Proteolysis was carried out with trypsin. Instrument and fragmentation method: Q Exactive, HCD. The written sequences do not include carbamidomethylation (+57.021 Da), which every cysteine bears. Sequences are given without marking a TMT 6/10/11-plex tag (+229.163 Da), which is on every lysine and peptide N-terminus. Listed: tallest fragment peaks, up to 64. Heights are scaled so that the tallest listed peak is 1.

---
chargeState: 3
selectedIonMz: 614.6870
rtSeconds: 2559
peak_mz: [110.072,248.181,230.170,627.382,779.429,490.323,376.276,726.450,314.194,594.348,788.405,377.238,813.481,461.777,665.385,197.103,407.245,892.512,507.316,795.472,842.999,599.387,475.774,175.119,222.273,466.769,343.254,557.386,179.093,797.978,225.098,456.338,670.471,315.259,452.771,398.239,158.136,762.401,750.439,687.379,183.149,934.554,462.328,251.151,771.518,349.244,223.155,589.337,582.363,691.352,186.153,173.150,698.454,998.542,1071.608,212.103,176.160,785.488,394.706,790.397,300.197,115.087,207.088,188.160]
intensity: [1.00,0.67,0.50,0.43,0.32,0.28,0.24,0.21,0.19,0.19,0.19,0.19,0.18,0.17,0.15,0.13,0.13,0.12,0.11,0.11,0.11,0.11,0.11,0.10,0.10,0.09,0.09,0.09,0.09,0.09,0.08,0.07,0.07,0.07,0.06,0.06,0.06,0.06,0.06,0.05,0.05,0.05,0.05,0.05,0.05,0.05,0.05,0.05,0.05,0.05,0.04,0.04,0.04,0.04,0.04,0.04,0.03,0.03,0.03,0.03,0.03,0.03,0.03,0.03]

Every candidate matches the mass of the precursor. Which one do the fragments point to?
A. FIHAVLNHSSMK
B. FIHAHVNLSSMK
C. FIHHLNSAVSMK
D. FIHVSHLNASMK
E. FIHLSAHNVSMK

D, FIHVSHLNASMK.

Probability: 99%
Peak assignments:
ion	m/z
imm H	110.072
int SH-CO	197.103
int SH-H2O	207.088
int IH-CO	223.155
int SH	225.098
cleaved tag	230.170
int IH	251.151
b3^2	314.194
a1	349.244
y1	376.276
b1	377.238
b5-H2O^2	398.239
b5^2	407.245
a2	462.328
b6-H2O^2	466.769
b6^2	475.774
b2	490.323
y2	507.316
b8^2	589.337
y3	594.348
a3	599.387
b3	627.382
y4	665.385
a4	698.454
b4	726.450
y5-NH3	762.401
y5	779.429
a5	785.488
b5-H2O	795.472
b5	813.481
y6	892.512